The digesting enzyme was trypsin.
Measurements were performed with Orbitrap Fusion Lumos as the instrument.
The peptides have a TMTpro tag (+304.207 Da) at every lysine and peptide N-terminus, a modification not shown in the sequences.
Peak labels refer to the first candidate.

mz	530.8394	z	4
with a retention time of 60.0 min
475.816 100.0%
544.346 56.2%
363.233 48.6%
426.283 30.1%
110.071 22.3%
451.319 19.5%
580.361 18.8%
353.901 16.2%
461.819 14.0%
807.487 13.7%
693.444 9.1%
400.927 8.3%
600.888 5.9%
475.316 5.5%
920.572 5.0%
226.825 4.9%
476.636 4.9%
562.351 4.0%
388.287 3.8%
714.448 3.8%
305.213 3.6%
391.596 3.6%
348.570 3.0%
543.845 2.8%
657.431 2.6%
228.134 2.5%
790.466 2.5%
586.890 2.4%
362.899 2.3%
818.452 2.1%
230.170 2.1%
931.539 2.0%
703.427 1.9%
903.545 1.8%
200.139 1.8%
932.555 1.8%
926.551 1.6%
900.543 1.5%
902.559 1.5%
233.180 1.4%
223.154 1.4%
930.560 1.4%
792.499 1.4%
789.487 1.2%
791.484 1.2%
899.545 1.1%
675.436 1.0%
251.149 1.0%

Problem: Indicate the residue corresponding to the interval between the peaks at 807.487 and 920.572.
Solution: Difference 113.085, in line with leucine or isoleucine (L/I) (residue mass 113.084).

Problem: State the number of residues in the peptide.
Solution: 10 residues long.

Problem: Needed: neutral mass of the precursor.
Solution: 2119.328 Da, i.e. (m/z − 1.00728) × 4.

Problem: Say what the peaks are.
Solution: {"451.319": "y1", "580.361": "y2", "693.444": "y3", "807.487": "y4", "920.572": "y5", "426.283": "b2(2+)", "475.816": "b3(2+)", "544.346": "b4(2+)", "363.233": "b4(3+)", "600.888": "b5(2+)", "400.927": "b5(3+)", "657.431": "b6(2+)", "714.448": "b7(2+)", "476.636": "b7(3+)", "562.351": "y2-H2O", "675.436": "y3-H2O", "790.466": "y4-NH3", "902.559": "y5-H2O", "903.545": "y5-NH3", "200.139": "IN-CO internal", "223.154": "HI-CO internal", "228.134": "IN internal", "251.149": "HI internal", "110.071": "imm(H)", "305.213": "tag ion"}

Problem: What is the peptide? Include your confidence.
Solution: NKVHIINLEK
P(correct): 0.99
Lower-ranked matches: -

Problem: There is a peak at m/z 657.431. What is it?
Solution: m/z 657.431 corresponds to b6(2+), i.e. the first 6 residues (NKVHII), charge 2+.